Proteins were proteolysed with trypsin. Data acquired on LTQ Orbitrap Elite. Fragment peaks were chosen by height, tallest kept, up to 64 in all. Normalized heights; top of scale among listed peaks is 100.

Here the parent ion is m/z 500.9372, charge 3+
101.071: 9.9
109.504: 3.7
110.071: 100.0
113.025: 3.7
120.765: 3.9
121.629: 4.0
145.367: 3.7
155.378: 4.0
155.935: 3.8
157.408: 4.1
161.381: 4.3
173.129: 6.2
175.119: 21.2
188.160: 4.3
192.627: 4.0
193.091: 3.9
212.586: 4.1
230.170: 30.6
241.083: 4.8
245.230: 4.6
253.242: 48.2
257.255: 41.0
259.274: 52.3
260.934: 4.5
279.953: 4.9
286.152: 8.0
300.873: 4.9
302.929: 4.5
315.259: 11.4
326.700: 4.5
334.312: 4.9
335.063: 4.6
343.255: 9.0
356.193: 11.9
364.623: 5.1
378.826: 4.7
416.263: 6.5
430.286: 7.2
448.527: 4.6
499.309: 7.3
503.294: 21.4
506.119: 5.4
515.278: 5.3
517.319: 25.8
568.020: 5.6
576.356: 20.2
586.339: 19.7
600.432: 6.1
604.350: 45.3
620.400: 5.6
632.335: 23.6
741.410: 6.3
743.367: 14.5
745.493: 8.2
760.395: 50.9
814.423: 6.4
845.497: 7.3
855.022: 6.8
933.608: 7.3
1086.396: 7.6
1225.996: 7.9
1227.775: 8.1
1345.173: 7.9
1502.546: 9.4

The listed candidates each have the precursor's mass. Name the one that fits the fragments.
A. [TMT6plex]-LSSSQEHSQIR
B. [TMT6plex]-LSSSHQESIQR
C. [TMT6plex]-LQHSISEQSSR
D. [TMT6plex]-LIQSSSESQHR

The answer is B. b and y ions with a match: 7 for A, 10 for B, 2 for C and 3 for D.

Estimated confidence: 0.99
Fragment assignments:
101.07  imm. Q
110.07  imm. H
175.12  y1
230.17  intact tag
286.15  y2-NH3
315.26  a1
343.26  b1
416.26  y3
430.29  b2
499.31  b3-H2O
503.29  y4
517.32  b3
576.36  a4
586.34  b4-H2O
604.35  b4
632.34  y5
741.41  b5
743.37  y6-NH3
760.40  y6